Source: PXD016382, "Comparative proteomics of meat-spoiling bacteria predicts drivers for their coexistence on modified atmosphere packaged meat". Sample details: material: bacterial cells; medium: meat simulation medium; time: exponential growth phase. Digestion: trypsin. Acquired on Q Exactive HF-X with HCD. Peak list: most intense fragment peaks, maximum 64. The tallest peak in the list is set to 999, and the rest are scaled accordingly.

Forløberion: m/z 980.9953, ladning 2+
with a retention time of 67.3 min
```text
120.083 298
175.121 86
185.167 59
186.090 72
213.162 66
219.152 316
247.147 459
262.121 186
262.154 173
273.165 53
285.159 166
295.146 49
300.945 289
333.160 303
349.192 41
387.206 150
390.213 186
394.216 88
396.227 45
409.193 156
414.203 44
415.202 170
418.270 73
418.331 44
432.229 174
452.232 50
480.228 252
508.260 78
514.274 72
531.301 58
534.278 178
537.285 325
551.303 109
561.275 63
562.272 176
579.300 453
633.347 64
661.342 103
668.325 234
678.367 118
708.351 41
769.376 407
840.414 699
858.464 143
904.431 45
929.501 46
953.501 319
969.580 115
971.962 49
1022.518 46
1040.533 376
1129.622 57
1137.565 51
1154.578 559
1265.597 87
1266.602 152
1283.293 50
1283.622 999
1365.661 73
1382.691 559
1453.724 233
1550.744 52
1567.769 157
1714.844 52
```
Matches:
  VFFNAVENSIATMFQSR (prob. 99%)
Mods: none; Chemical formula: C88H133N23O26S; Calculated mass: 1959.9513 Da; Bonds covered: 15 of 16; Neutral mass: 1959.976 Da; Residues whose order the peaks leave open: V1-F2
Fragment ions:
```text
120.083 298 <immonium F>
175.121 86 <y1>
185.167 59 <?>
186.090 72 <int. NA>
213.162 66 <?>
219.152 316 <a2>
247.147 459 <b2>
262.121 186 <int. FN>
262.154 173 <y2>
273.165 53 <?>
285.159 166 <int. NAV>
295.146 49 <int. FF>
300.945 289 <?>
333.160 303 <int. FNA>
349.192 41 <?>
387.206 150 <?>
390.213 186 <y3>
394.216 88 <b3>
396.227 45 <?>
409.193 156 <int. FFN>
414.203 44 <int. NAVE>
415.202 170 <?>
418.270 73 <?>
418.331 44 <?>
432.229 174 <int. FNAV>
452.232 50 <?>
480.228 252 <int. FFNA>
508.260 78 <b4>
514.274 72 <?>
531.301 58 <?>
534.278 178 <?>
537.285 325 <y4>
551.303 109 <a5>
561.275 63 <?>
562.272 176 <b5-NH3>
579.300 453 <b5>
633.347 64 <?>
661.342 103 <b6-NH3>
668.325 234 <y5>
678.367 118 <b6>
708.351 41 <?>
769.376 407 <y6>
840.414 699 <y7>
858.464 143 <?>
904.431 45 <b8-NH3>
929.501 46 <?>
953.501 319 <y8>
969.580 115 <?>
971.962 49 <?>
1022.518 46 <y9-H2O>
1040.533 376 <y9>
1129.622 57 <?>
1137.565 51 <?>
1154.578 559 <y10>
1265.597 87 <?>
1266.602 152 <y11-NH3>
1283.293 50 <?>
1283.622 999 <y11>
1365.661 73 <y12-NH3>
1382.691 559 <y12>
1453.724 233 <y13>
1550.744 52 <y14-NH3>
1567.769 157 <y14>
1714.844 52 <y15>
```